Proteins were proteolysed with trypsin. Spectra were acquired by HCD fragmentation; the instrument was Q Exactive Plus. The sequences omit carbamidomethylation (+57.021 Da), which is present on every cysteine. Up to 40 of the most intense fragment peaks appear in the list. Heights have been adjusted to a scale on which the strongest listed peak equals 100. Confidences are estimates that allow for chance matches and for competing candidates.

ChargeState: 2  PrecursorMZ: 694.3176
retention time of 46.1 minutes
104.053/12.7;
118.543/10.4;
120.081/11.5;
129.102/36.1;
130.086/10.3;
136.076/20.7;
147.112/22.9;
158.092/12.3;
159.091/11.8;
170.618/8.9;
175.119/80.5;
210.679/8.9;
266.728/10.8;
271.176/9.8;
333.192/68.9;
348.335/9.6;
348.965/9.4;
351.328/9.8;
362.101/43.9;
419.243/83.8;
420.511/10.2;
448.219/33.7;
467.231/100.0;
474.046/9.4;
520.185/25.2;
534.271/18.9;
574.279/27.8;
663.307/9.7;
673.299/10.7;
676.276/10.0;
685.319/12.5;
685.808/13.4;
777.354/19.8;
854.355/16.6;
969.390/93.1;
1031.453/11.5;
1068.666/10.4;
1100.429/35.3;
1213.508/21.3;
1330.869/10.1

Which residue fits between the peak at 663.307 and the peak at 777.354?
Peak-to-peak difference 114.047; matches asparagine (N), residue mass 114.043.

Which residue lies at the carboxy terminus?
Arginine, R.

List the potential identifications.
[-17.0265]-QEVDRNEDMIR
Assignment confidence: 99%

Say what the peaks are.
imm(M) 104.053
y1-NH3 158.092
y1 175.119
y2-NH3 271.176
y3 419.243
y7²⁺ 467.231
y4 534.271
y9²⁺ 574.279
y5 663.307
precursor-NH3²⁺ 685.808
y6 777.354
b7 854.355
b8 969.390
y8-NH3 1031.453
b9 1100.429
b10 1213.508

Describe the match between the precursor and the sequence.
A theoretical m/z of 694.3172 puts the error at +0.6 ppm.

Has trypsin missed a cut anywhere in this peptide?
n = 1; after R5.

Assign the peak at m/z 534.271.
It is y4 at m/z 534.271: the last 4 residues (DMIR), charge 1+.